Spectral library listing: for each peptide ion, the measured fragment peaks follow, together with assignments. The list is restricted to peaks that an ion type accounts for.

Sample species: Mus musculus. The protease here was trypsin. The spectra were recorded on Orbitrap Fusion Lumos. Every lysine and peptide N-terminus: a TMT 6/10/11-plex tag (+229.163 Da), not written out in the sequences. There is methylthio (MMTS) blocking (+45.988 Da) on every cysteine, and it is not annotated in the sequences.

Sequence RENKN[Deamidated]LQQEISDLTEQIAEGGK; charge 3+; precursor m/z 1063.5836
    215.1391:4 = LT internal
    230.1698:83 = whole tag
    258.1078:4 = QE internal
    376.2751:38 = y1
    386.2713:4 = b1
    433.2967:11 = y2
    490.3179:39 = y3
    493.8092:4 = b4(2+)
    542.8104:22 = b5-NH3(2+)
    551.3235:100 = b5(2+)
    601.3510:3 = y4-H2O
    607.8674:8 = b6(2+)
    612.3334:3 = b3-NH3
    619.3605:24 = y4
    629.3539:5 = b3
    671.8942:8 = b7(2+)
    690.3974:45 = y5
    735.9245:5 = b8(2+)
    736.4260:6 = b8(2+)+i
    786.4476:6 = y6-NH3
    791.9344:5 = b9-NH3(2+)
    800.4451:24 = b9(2+)
    803.4825:20 = y6
    856.9846:4 = b10(2+)
    891.9949:4 = b11-NH3(2+)
    900.5001:8 = b11(2+)
    914.5151:5 = y7-NH3
    931.5388:16 = y7
    949.5062:9 = b12-NH3(2+)
    958.0161:43 = b12(2+)
    986.6132:4 = b4
    1014.5598:5 = b13(2+)
    1056.0746:4 = b14-H2O(2+)
    1057.9111:15 = precursor-NH3(3+)
    1060.5800:11 = y8
    1084.6106:4 = b5-NH3
    1101.6393:30 = b5
    1120.6007:4 = b15-H2O(2+)
    1129.6028:15 = b15(2+)
    1161.6287:11 = y9
    1184.6195:4 = b16-H2O(2+)
    1193.6296:11 = b16(2+)
    1194.1350:23 = b16(2+)+i
    1250.1763:6 = b17(2+)
    1274.7126:17 = y10
    1476.7738:7 = y12
Probability correct: 0.99

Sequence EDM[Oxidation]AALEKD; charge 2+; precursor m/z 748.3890
    230.1700:6 = whole tag
    331.2180:2 = a1
    359.2128:3 = b1
    446.2447:4 = a2
    474.2396:8 = b2
    491.3026:4 = y2
    557.2769:1 = b3-CH4SO
    620.3454:2 = y3
    628.3142:2 = b4-CH4SO
    681.8699:2 = b8(2+)
    699.3511:2 = b5-CH4SO
    716.3900:100 = precursor-CH4SO(2+)
    733.4295:2 = y4
    739.3846:3 = precursor-H2O(2+)
    804.4667:3 = y5
    812.4351:2 = b6-CH4SO
    875.5033:3 = y6
    941.4775:3 = b7-CH4SO
    958.5395:4 = y7-CH4SO
    1005.4751:1 = b7
    1073.5664:2 = y8-CH4SO
Probability correct: 0.99